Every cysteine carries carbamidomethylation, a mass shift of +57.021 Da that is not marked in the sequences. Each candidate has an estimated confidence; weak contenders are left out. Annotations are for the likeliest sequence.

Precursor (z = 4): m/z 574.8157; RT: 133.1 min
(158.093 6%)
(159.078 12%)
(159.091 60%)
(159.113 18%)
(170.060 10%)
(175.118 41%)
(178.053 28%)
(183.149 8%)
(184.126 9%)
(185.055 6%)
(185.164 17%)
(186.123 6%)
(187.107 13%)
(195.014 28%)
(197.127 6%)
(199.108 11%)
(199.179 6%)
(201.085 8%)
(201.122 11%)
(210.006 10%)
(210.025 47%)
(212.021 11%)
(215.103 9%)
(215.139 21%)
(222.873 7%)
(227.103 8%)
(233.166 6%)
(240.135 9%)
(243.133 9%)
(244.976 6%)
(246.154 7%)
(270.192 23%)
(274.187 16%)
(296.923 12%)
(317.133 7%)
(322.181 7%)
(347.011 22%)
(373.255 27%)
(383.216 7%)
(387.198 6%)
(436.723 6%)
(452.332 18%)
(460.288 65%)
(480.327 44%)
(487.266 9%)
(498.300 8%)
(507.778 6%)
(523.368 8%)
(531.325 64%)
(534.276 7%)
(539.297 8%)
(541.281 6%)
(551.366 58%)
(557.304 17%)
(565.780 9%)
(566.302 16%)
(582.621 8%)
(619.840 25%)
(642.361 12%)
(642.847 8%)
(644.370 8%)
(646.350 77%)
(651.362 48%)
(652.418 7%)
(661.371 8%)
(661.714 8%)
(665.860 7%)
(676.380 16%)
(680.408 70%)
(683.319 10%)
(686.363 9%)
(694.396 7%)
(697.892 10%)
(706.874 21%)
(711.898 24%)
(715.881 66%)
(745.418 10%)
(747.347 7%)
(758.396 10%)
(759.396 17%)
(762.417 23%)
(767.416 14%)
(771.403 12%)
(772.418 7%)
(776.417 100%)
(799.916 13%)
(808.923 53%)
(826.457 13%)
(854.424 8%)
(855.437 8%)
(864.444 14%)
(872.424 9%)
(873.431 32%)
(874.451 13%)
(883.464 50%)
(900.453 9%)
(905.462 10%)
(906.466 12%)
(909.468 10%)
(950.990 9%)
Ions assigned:
175.12: y1
274.19: y2
373.26: y3
460.29: y4
531.33: y5
646.35: y6
745.42: y7
651.36: y12(2+)
715.88: y13(2+)
808.92: y14(2+)
270.19: b2
184.13: b3(2+)
480.33: b4
551.37: b5
680.41: b6
619.84: b10(2+)
676.38: b11(2+)
711.90: b12(2+)
776.42: b13(2+)
883.46: b15(2+)
158.09: y1-17
642.36: y12-18(2+)
642.85: y12-17(2+)
706.87: y13-18(2+)
799.92: y14-18(2+)
864.44: y15-18(2+)
900.45: y16-17(2+)
767.42: b13-18(2+)
452.33: a4
523.37: a5
159.08: internal-AS
159.11: internal-SV-28
187.11: internal-SV
201.09: internal-AE
215.10: internal-VD
159.09: imm W
Suggested sequence: RIPLAEWESRIAEVDASVVR (confident, 99%)
Mods: none
Elemental formula: C101H166N30O31
Monoisotopic mass: 2295.2335 Da
Precursor error: +0.1 ppm
Bond coverage: 17 of 19
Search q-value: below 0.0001
Neutral mass: 2295.234 Da
Order not fixed by the main ion series: R1-I2, S9-R10

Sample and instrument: Organisms in this study: Homo sapiens and Mus musculus. The sample was digested using trypsin. Recorded on Q Exactive.